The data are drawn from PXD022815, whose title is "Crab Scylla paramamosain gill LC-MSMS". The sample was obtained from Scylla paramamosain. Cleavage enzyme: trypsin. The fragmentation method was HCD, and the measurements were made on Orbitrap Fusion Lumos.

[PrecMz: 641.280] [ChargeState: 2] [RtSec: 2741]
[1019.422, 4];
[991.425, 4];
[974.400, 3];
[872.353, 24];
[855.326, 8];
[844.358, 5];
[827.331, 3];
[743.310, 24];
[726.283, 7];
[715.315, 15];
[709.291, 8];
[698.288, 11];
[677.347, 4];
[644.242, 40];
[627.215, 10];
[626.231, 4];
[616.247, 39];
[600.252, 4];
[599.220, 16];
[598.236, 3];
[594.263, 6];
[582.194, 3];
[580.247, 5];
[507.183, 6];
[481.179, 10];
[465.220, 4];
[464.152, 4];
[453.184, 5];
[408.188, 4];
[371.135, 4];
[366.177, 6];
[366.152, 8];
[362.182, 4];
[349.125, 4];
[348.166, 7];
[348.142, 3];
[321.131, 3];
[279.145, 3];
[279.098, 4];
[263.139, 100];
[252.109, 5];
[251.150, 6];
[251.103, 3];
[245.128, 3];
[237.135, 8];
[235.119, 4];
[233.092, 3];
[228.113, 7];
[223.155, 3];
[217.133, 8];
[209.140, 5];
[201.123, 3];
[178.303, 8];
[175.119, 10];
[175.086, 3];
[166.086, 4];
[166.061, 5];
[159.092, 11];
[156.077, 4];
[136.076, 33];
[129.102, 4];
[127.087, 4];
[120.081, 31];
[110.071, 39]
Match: YDNNHVEFPF
P(correct): 0.99
Other candidates: none in contention
Monoisotopic mass: 1280.5462 Da | Matched intensity: 72% | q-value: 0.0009 | Cleavage: one end was not made by the enzyme | Residues the ladder does not order: Y1-D2
Annotated peaks:
immonium H	110.071
immonium F	120.081
immonium Y	136.076
y1+	166.086
int. HV-CO	209.140
int. HV	237.135
y2-H2O+	245.128
a2+	251.103
int. NH	252.109
y2+	263.139
b2+	279.098
int. HVE-H2O	348.166
int. NNH	366.152
int. HVE	366.177
int. NNHV	465.220
int. DNNH	481.179
b4+	507.183
a5+	616.247
b5-H2O+	626.231
b5-NH3+	627.215
b5+	644.242
a6+	715.315
b6-NH3+	726.283
b6+	743.310
a7+	844.358
b7-NH3+	855.326
b7+	872.353
a8+	991.425
b8+	1019.422